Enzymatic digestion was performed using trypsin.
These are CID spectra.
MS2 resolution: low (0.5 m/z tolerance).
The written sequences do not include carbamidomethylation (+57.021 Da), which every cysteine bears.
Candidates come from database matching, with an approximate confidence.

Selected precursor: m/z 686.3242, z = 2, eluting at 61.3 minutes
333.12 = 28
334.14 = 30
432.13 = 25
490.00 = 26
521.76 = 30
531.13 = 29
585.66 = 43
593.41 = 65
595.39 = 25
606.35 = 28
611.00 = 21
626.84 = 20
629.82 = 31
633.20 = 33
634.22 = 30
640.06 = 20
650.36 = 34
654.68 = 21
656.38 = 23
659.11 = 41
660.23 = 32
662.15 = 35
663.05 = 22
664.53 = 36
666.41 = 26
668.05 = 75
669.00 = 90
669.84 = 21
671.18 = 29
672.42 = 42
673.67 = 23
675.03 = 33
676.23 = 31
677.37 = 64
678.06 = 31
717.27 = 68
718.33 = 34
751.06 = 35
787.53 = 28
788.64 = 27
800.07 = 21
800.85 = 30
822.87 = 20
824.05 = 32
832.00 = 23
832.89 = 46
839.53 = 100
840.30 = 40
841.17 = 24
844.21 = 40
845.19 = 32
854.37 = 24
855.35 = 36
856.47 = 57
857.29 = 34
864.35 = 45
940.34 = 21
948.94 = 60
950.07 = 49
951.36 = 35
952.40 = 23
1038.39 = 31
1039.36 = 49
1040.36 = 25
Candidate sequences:
1. DAFSSFGEVVDAK, probability 0.99
Modifications: none | Formula: C61H90N14O22 | Error: -1.1 ppm | Matched intensity: 28% | Bonds covered: 9 of 12 | Observed mass: 1370.634 Da | Residues the ladder does not order: D1-A2, D11-K13
Peak labels: 333.12 is y3, 334.14 is b3, 432.13 is y4, 490.00 is b5-H2O, 531.13 is y5, 593.41 is y11²⁺, 660.23 is y6, 677.37 is prec-H2O²⁺, 717.27 is y7, 718.33 is y7 isotope, 864.35 is y8, 940.34 is b9, 951.36 is y9, 952.40 is y9 isotope, 1038.39 is y10, 1039.36 is b10, 1040.36 is b10 isotope